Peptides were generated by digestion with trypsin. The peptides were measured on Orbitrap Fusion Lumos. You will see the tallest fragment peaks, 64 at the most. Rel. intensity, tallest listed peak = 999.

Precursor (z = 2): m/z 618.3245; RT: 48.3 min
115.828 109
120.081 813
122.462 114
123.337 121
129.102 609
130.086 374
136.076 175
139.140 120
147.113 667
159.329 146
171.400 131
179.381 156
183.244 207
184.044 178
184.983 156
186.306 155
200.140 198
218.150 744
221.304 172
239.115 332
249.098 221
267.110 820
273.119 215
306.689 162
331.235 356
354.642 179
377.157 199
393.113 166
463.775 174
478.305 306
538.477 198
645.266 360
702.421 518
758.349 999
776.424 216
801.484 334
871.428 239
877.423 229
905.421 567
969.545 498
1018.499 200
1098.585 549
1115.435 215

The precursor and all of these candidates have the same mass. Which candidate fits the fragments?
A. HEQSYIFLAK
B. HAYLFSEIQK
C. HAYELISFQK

Best fit: A
Looking at matched b and y ions, we get 11 for A, 2 for B and 2 for C.

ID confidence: 0.99
Fragment matches: y(1) (147.113), y(2) (218.150), y(3) (331.235), y(4) (478.305), y(8) (969.545), y(9) (1098.585), b(2) (267.110), b(5) (645.266), b(6) (758.349), b(7) (905.421), b(8) (1018.499), y(1)-H2O (129.102), y(1)-NH3 (130.086), y(2)-H2O (200.140), b(2)-H2O (249.098), b(3)-H2O (377.157), a(2) (239.115), a(7) (877.423), F immonium (120.081), Y immonium (136.076)